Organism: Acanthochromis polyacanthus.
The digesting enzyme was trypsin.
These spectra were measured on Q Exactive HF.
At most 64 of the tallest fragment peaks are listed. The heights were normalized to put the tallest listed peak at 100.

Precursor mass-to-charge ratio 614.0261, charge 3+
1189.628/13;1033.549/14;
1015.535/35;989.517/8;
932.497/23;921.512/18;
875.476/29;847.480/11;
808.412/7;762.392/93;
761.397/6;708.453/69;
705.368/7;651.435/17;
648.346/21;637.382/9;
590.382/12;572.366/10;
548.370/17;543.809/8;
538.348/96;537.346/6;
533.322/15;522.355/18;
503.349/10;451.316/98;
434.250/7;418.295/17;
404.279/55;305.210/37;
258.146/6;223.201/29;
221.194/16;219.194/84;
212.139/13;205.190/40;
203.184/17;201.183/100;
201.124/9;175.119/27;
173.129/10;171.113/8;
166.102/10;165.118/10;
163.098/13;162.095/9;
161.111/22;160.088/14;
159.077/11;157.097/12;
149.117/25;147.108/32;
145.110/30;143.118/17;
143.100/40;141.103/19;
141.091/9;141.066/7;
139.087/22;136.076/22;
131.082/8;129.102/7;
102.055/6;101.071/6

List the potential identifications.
{"(+304.21)-VEDGGIGTVGISK(+304.21)": "99%"}

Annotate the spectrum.
451.32 = y1; 538.35 = y2; 762.39 = b5; 708.45 = y4; 404.28 = b1; 305.21 = cleaved tag; 1015.54 = b8-18; 875.48 = b6; 932.50 = b7; 648.35 = b3; 651.44 = y3; 533.32 = b2; 1033.55 = b8; 1189.63 = b10; 847.48 = a6; 705.37 = b4; 102.06 = E immonium; 258.15 = int GTV

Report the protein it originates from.
Glycine cleavage system H protein (A0A3Q1F2C4), residues 64 to 76.